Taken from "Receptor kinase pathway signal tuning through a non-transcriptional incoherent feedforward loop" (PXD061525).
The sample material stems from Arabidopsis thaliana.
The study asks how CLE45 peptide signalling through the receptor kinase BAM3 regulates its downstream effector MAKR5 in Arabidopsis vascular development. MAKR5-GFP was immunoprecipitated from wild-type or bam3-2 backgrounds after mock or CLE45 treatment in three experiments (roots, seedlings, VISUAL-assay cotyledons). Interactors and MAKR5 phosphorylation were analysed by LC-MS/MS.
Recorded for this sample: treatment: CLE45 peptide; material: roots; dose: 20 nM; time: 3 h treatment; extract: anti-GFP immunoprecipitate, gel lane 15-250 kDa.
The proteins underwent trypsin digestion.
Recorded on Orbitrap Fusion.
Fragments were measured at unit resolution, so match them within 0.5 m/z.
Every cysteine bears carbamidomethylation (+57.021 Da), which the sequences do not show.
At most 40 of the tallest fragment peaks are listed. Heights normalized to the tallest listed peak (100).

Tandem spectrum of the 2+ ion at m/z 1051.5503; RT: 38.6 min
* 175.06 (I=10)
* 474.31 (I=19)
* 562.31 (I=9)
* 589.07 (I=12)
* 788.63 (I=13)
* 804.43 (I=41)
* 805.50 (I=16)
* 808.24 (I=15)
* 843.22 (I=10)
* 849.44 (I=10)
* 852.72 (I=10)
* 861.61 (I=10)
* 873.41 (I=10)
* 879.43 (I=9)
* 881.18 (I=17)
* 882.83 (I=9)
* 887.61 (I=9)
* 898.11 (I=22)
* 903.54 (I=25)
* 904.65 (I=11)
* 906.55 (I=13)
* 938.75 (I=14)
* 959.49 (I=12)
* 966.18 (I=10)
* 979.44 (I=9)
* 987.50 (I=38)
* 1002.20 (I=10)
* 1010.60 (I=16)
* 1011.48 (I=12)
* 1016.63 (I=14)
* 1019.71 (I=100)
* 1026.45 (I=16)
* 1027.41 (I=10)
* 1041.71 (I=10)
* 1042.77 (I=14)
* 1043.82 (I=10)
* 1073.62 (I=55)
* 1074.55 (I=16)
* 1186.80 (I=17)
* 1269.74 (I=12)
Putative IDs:
* LIDGQQNM[+15.9949]LGLVSKDEAVR [very high]
Modifications: oxidation on M8
Molecular formula: C88H152N26O31S
Theoretical neutral mass: 2101.0838 Da
Mass error: +1.1 ppm
Intensity explained: 43%
Backbone bonds with an ion: 12 of 18
Observed mass: 2101.086 Da
Order taken from the database: Q6-M8, S13-D15, A17-V18
Ion assignments: 175.06: y1, 474.31: y4, 788.63: y14++, 804.43: y7, 805.50: y7 iso1, 852.72: y15++, 879.43: b16++, 881.18: y16++, 903.54: y8, 904.65: y8 iso1, 938.75: y17++, 1016.63: y9, 1042.77: precursor-H2O++, 1073.62: y10, 1074.55: y10 iso1, 1186.80: y11